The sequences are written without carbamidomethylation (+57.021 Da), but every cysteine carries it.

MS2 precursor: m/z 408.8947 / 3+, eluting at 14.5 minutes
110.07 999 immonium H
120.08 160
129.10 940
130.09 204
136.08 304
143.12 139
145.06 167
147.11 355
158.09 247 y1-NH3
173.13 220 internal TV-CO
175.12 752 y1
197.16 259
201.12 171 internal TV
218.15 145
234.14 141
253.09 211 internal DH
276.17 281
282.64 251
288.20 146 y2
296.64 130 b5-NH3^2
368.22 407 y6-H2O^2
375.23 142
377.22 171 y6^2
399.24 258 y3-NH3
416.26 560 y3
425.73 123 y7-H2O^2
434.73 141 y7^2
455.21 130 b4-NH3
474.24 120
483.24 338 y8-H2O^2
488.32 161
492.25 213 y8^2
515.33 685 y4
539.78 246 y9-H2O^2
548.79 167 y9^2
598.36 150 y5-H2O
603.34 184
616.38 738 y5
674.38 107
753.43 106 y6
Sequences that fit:
1. KIDDHTVQLR, probability 99%
PTMs: none
Calculated mass: 1223.6622 Da
Mass error: +0.0 ppm
Bonds covered: 9 of 9
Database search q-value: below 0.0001
Residues whose order the peaks leave open: none

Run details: Protease for the digest: trypsin. Recorded with HCD fragmentation (instrument: Q Exactive).